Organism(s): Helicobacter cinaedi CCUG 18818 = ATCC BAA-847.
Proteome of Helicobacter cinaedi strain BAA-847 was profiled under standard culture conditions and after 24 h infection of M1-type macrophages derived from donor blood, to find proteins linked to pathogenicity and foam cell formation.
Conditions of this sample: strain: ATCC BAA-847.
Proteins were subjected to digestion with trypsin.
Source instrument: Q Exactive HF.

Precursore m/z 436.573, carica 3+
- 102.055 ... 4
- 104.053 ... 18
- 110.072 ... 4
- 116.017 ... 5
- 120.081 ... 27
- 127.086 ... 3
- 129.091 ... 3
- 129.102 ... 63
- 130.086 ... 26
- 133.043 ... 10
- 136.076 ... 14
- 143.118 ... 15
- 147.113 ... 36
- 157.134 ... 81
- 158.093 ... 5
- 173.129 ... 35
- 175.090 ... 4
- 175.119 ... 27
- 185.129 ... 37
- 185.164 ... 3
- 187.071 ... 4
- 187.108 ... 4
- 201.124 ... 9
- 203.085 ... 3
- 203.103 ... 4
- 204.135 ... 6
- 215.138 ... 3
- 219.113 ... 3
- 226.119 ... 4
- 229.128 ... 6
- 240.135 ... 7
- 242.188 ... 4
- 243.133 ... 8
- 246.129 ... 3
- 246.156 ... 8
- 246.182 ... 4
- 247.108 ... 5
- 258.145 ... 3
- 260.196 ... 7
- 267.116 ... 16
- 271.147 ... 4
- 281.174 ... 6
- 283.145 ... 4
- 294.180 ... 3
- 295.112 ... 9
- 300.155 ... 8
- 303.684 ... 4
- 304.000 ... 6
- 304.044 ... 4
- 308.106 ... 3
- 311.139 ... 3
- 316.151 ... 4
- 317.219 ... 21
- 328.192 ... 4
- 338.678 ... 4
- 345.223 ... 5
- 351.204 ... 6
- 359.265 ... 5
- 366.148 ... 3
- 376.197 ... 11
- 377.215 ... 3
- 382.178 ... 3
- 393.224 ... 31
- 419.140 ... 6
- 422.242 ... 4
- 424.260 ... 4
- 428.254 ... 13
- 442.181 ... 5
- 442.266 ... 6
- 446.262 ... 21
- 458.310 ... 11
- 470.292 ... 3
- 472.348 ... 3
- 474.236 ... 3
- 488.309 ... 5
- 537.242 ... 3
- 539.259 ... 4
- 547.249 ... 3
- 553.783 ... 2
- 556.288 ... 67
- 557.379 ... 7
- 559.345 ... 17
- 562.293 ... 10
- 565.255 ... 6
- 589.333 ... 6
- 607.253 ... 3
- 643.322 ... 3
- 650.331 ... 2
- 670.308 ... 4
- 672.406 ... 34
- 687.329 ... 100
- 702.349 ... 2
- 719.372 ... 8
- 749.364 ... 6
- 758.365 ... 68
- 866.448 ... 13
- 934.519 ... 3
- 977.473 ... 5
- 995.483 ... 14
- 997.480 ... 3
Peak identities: 102.055 is imm E; 120.081 is imm F; 129.102 is y1-H2O+; 130.086 is y1-NH3+; 133.043 is imm C(cam); 147.113 is y1+; 157.134 is a2+; 185.129 is b2+; 242.188 is y2-H2O+; 260.196 is y2+; 300.155 is int. IEG; 317.219 is y3+; 424.260 is b4-H2O+; 428.254 is y4-H2O+; 442.266 is b4+; 446.262 is y4+; 553.783 is y9-NH3++; 559.345 is y5+; 562.293 is y9++; 589.333 is b5+; 702.349 is y6-NH3+; 719.372 is y6+; 749.364 is b6+; 866.448 is y7+; 977.473 is y8-H2O+; 995.483 is y8+
Peptide call: ALKEFC[+57.0215]IEGIK
P(correct): 99%
Also possible: nothing close
Matched intensity: 39%
Bond coverage: 9 of 10
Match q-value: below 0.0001
Protein match: Biotin carboxylase (accC, A0AAI8QHF9)
Location: 411-421
Observed mass: 1306.697 Da